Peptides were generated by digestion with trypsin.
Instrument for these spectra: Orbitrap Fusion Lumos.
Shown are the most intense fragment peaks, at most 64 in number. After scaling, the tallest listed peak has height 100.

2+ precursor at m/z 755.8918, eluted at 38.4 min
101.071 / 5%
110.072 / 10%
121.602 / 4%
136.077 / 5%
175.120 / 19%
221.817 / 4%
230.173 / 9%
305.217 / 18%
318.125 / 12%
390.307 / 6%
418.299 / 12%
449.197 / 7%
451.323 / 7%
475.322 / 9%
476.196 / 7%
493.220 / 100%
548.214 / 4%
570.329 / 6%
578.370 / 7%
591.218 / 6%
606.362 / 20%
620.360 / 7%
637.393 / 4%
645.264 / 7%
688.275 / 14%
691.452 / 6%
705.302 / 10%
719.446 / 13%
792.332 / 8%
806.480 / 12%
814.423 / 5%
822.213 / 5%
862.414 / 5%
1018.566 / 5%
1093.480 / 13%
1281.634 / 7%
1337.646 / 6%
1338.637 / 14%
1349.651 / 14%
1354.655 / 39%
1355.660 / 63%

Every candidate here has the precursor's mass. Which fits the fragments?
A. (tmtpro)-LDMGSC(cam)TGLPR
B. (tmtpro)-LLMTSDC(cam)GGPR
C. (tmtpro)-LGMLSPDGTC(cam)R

Candidate C. Match counts for b and y ions: 3 for A, 3 for B and 11 for C.

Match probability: 99%
Ion assignments: 493.22 y4, 606.36 b3, 175.12 y1, 305.22 cleaved tag, 688.28 y6-NH3, 1093.48 y10, 719.45 b4, 806.48 b5, 318.13 y2-NH3, 418.30 b1, 705.30 y6, 475.32 b2, 792.33 y7, 476.20 y4-NH3, 578.37 a3, 390.31 a1, 691.45 a4, 591.22 y5-NH3, 1018.57 b7